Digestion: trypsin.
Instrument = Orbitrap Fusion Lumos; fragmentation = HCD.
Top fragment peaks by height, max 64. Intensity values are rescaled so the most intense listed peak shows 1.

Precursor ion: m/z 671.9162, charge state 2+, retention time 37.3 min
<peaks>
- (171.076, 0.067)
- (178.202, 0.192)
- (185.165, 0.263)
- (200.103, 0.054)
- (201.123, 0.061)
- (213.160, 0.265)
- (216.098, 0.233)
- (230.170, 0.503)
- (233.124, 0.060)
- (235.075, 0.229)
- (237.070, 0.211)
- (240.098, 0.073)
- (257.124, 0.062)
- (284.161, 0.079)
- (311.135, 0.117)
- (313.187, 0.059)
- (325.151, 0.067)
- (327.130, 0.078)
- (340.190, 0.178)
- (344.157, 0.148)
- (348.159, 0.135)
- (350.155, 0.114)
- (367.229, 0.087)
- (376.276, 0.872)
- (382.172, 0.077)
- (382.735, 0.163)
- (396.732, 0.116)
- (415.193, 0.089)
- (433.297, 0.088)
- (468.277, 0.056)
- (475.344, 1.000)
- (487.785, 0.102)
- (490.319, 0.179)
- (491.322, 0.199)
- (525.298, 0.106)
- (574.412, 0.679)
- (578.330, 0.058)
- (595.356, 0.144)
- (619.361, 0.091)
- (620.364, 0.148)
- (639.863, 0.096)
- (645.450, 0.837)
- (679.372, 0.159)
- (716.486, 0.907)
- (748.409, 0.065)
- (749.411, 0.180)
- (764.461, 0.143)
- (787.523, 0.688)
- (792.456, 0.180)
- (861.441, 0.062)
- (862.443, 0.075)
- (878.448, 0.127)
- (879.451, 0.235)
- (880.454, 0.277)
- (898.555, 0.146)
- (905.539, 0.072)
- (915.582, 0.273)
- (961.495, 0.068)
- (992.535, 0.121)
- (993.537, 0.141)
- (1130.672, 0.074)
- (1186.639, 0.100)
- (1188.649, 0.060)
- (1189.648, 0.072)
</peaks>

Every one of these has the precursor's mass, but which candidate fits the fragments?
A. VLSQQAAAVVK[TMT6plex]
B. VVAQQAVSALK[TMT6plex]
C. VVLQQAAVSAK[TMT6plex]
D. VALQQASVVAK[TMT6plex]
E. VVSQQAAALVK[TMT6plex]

It's A: VLSQQAAAVVK[TMT6plex]. Totals of matched b and y ions: 9 for A, 1 for B, 1 for C, 2 for D and 2 for E.

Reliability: firm, 99%
Fragment assignments: a2 at 185.17 | QA internal at 200.10 | LS internal at 201.12 | b2 at 213.16 | SQ internal at 216.10 | tag ion at 230.17 | QQ internal at 257.12 | AAAV internal at 313.19 | SQQ internal at 344.16 | y1 at 376.28 | SQQA internal at 415.19 | y2 at 475.34 | y3 at 574.41 | y4 at 645.45 | y5 at 716.49 | y6 at 787.52 | y7-NH3 at 898.56 | y7 at 915.58 | y9 at 1130.67